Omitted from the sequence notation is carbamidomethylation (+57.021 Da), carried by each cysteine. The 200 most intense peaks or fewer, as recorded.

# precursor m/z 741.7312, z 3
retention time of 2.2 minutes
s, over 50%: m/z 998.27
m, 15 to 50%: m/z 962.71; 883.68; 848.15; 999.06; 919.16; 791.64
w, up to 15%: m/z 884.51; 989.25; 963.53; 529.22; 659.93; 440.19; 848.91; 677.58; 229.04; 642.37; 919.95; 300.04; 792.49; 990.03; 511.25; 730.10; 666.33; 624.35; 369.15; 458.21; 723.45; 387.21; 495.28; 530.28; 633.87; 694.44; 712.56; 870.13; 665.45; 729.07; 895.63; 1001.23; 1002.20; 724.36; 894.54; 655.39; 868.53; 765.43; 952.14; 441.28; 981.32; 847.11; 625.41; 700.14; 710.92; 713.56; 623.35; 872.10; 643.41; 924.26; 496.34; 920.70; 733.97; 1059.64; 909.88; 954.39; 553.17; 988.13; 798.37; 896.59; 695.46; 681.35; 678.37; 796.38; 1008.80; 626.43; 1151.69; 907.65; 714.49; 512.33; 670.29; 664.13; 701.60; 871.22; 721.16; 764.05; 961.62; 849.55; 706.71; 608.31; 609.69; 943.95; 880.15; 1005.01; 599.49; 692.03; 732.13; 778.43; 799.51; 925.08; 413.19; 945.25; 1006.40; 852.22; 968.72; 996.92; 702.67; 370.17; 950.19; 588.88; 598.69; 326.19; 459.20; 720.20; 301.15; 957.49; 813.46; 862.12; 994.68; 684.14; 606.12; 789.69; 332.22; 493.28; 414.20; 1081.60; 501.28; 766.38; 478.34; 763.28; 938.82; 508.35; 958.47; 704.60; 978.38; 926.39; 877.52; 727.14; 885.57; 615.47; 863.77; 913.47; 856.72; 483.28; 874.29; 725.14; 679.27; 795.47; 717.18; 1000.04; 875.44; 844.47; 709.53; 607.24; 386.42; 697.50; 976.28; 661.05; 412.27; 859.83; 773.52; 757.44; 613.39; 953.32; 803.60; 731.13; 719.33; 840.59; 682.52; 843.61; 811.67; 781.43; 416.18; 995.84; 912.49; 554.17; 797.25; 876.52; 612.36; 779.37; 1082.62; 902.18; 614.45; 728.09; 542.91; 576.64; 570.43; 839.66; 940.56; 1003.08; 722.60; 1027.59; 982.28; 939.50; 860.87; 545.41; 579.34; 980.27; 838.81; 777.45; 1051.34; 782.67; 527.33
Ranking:
  DIASAAIDLSDGLISDLGHIVK [low]
  DIASAAIDISDGLISDLGHIVK [low]
Annotated peaks under the best match:
y20^2+	998.27
y19^2+	962.71
y17^2+	883.68
y16^2+	848.15
y18^2+	919.16
y15^2+	791.64
b20^2+ or y20-H2O^2+	989.25
b6	529.22
b5-H2O	440.19
y13^2+	677.58
b2	229.04
b7	642.37
b3	300.04
b6-H2O	511.25
y6	666.33
b7-H2O	624.35
b4-H2O	369.15
b5	458.21
b4	387.21
b6 iso1	530.28
b5-H2O iso1	441.28
b7-H2O iso1	625.41
b7 iso1	643.41
b6-H2O iso1	512.33
b4-H2O iso1	370.17
b5 iso1	459.20

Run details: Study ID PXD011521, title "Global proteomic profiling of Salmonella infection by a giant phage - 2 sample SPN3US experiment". Peptides were produced with trypsin as the protease. Instrument = LTQ Orbitrap Velos. Fragment masses are of low resolution, good to about 0.5 m/z.